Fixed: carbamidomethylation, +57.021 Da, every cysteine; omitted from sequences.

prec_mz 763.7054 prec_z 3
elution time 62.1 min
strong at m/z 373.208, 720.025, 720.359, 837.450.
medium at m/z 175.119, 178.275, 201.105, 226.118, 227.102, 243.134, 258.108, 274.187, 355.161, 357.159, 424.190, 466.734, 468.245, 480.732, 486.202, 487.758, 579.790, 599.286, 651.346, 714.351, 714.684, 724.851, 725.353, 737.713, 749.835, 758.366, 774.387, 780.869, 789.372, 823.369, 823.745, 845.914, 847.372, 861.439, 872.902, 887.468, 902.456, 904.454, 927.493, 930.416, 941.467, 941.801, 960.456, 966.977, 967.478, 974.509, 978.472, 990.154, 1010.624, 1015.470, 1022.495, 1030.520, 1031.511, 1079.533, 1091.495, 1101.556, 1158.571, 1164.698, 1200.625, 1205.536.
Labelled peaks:
y3: 373.208
y18^3 isotope: 720.359
y18^3: 720.025
y7: 837.450
y9-H2O^2: 579.790
y16^2 isotope: 967.478
y13^2: 789.372
y14^2: 845.914
PQE internal: 355.161
y16^2: 966.977
PQEL internal: 468.245
b4: 486.202
y15^2: 902.456
y8: 974.509
y17-NH3^2: 1022.495
y9-H2O: 1158.571
y12^2 isotope: 725.353
b5: 599.286
b3: 357.159
y12^2: 724.851
y18^2: 1079.533
y8^2: 487.758
a2: 201.105
Hits:
1. MPQELIEASNW[Oxidation]HGFFLPEK [0.70]
Measured neutral mass: 2288.094 Da

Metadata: Digestion was done with trypsin. Mass spectrometer: Orbitrap Fusion Lumos.